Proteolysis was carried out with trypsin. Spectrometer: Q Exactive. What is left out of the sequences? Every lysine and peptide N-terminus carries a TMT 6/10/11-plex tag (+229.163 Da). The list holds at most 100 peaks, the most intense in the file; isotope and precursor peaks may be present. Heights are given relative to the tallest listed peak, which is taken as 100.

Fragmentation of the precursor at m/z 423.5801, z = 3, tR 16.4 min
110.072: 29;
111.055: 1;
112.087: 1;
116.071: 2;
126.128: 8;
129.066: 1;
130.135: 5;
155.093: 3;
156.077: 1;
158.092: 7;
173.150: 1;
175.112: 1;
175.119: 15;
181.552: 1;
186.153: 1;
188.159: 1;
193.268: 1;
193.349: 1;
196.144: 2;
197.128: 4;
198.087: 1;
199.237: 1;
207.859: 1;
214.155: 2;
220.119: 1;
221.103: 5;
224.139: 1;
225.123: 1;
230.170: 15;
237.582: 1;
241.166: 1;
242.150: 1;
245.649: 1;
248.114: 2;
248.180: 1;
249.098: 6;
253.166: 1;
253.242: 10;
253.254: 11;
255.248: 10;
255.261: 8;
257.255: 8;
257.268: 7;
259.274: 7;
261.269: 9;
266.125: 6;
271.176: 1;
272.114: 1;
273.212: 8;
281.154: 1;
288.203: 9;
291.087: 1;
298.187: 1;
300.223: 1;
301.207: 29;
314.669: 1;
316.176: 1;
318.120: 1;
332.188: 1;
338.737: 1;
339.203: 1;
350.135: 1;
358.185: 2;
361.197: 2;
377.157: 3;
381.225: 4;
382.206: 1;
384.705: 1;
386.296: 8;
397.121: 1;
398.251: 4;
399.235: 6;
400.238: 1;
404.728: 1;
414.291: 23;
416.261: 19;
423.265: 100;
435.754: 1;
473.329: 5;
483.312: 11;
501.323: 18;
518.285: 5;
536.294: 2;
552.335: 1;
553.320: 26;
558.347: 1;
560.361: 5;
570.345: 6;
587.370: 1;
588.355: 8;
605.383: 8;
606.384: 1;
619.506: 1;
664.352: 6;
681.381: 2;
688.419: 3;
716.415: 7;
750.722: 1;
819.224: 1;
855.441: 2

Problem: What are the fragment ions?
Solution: 175.119 = y1 +R; 288.203 = y2 +I; 416.261 = y3 +Q; 553.320 = y4 +H; 681.381 = y5 +Q; 384.705 = y6 2+ +S; 855.441 = y7 +S; 301.207 = b1 +A; 414.291 = b2 +L; 501.323 = b3 +S; 588.355 = b4 +S; 716.415 = b5 +Q; 158.092 = y1-NH3; 271.176 = y2-NH3; 398.251 = y3-H2O; 399.235 = y3-NH3; 536.294 = y4-NH3; 664.352 = y5-NH3; 483.312 = b3-H2O; 570.345 = b4-H2O; 273.212 = a1; 386.296 = a2; 473.329 = a3; 560.361 = a4; 688.419 = a5; 214.155 = internal QI-CO; 242.150 = internal QI; 266.125 = internal QH; 110.072 = Imm-H; 112.087 = Imm-R-NH3; 230.170 = whole tag; 126.128 = tag reporter; 130.135 = tag reporter; 400.238 = y3-NH3 M+1

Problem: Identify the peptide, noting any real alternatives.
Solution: ALSSQHQIR (confidence 0.99)

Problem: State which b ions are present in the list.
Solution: b1, b2, b3, b4 and b5.